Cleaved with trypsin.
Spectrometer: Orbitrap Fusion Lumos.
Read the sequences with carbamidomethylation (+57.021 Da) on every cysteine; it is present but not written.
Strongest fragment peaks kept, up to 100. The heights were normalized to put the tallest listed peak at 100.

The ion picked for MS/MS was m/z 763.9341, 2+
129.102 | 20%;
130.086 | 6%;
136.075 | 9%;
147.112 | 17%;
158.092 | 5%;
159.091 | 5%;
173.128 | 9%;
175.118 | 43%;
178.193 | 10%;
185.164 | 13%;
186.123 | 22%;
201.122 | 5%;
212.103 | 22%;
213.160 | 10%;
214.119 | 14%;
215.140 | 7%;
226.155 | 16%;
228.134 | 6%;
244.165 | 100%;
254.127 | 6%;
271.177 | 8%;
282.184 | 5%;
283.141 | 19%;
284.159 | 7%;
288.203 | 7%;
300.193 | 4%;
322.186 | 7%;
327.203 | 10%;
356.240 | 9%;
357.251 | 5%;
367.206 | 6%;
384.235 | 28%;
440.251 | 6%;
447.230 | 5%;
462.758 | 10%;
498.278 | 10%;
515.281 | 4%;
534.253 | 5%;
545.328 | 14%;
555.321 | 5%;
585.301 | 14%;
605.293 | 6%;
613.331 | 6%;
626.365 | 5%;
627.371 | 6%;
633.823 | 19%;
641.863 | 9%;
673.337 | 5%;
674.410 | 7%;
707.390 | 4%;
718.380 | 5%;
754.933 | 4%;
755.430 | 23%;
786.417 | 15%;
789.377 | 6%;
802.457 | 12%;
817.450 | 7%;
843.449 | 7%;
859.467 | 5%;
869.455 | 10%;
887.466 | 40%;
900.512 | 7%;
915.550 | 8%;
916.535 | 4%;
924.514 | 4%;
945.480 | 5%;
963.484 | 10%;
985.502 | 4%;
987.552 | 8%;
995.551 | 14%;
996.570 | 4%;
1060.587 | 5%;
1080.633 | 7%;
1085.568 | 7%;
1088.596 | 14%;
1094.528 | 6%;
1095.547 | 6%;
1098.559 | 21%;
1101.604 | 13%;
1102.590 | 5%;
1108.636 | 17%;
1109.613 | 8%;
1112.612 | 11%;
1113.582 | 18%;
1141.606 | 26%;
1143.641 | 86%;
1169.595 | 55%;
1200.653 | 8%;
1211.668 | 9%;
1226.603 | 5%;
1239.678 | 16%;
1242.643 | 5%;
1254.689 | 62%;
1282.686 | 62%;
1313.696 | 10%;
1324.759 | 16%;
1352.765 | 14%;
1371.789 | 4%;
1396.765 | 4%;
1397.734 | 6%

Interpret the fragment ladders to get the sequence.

At charge 2+, a precursor m/z of 763.9341 gives a neutral mass of 1525.854 Da.

The y series is read from the C-terminus and starts from water plus a proton (19.018):
y1 175.118: +156.100 = R
y2 288.203: +113.085 = L/I
y ion 674.410: +386.207 = unidentified residues
y ion 802.457: +128.047 = Q
y ion 915.550: +113.093 = L/I
y ion 1143.641: +228.091 = a mass that would fit M + P, or N + N
From the last y ion up to MH+: 383.22 = unidentified residues

The b-ion series, read from the N-terminus, with a start of 1.007 (one proton):
b2 228.134: +227.127 = a mass that would fit A + R, or L/I + N, or Q + V
b3 384.235: +156.101 = R
b ion 924.514: +540.279 = unidentified residues
b ion 995.551: +71.037 = A
b ion 1108.636: +113.085 = L/I
b ion 1239.678: +131.042 = M
b ion 1352.765: +113.087 = L/I
From the last b ion to the whole peptide (MH+, less water): 156.09 = R

Given the precursor mass, the b ion at 924.514 and the y ion at 674.410 break bonds that are 71.06 apart: A

Putting the steps together: (227.127 Da)R(228.091 Da)LQAALMLR. This is not a full sequence. Each L may be isoleucine.

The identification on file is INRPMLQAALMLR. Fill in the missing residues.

227.127 Da is IN, whose residues add up to 227.127.
228.091 Da is PM, whose residues add up to 228.093.
Its calculated mass is 1525.859 Da, and the precursor gives 1525.854.

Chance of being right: 0.99
Fragment annotation: y1 +R at 175.12; y2 +L at 288.20; y6 at 674.41; y7 +Q at 802.46; y8 +L at 915.55; y10 +PM at 1143.64; y12++ +NR at 707.39; b2 +IN at 228.13; b3 +R at 384.24; b8 at 924.51; b8++ at 462.76; b9 +A at 995.55; b9++ at 498.28; b10 +L at 1108.64; b11 +M at 1239.68; b12 +L at 1352.77; y1-NH3 at 158.09; y2-NH3 at 271.18; y9-NH3++ at 515.28; y11-NH3++ at 641.86; y12-NH3 at 1396.77; b3-NH3 at 367.21; a3 at 356.24; a10 at 1080.63; a12 at 1324.76; p-H2O++ at 754.93; p-NH3++ at 755.43